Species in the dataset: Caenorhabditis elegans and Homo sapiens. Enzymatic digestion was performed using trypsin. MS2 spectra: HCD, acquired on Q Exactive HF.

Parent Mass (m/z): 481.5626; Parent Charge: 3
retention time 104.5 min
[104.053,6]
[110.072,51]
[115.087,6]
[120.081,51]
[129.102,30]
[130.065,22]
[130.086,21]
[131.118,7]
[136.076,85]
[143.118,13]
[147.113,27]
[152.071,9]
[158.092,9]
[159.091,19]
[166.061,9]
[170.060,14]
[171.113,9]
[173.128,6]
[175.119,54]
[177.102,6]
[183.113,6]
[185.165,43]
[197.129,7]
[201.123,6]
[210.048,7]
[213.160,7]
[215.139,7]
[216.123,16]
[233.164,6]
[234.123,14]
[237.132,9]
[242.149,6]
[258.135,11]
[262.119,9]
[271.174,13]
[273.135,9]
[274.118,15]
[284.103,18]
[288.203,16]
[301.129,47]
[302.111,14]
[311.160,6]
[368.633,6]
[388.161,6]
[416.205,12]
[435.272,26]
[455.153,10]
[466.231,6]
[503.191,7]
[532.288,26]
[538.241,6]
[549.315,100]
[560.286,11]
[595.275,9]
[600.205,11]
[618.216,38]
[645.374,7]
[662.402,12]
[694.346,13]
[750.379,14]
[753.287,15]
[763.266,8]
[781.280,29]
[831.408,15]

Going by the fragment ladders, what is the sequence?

The neutral mass calculated from the precursor m/z 481.5626 and charge 3+ is 1441.666 Da.

From the C-terminus, the y series, with water plus one proton (19.018) as its origin:
y1 175.119: +156.101 = R
y2 288.203: +113.084 = L/I
y3 435.272: +147.069 = F
y4 549.315: +114.043 = N
y5 662.402: +113.087 = L/I
The gap from the last y ion to the whole peptide (MH+) is 780.27, which corresponds to a stretch that the mass alone does not identify

b ladder from the N-terminus, baseline proton = 1.007:
b2 301.129: +300.122 = perhaps H + Y, or N + W (order unknown)
b3 388.161: +87.032 = S
b4 503.191: +115.030 = D
b5 618.216: +115.025 = D
b6 781.280: +163.064 = Y

So far the sequence reads <gap 300.122>SDDYLNFLR, with masses in place of the unread parts. L = Leu or Ile.

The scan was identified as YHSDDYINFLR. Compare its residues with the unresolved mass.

300.122: YH, 300.122 by calculation
Calculated mass 1441.663 Da; observed 1441.666 Da.

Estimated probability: 99%
Peak labels: 175.119: y1, 288.203: y2, 435.272: y3, 549.315: y4, 662.402: y5, 301.129: b2, 388.161: b3, 503.191: b4, 618.216: b5, 781.280: b6, 158.092: y1-17, 271.174: y2-17, 532.288: y4-17, 645.374: y5-17, 600.205: b5-18, 763.266: b6-18, 273.135: a2, 753.287: a6, 234.123: internal-NF-28, 262.119: internal-NF, 455.153: internal-HSDD, 110.072: immonium H, 120.081: immonium F, 136.076: immonium Y
Looks chimeric with: VIDWVHVESTMK/3 at m/z 481.92, with 147.113: y1, 213.160: b2, 466.231: y4, 595.275: y5, 694.346: y6, 831.408: y7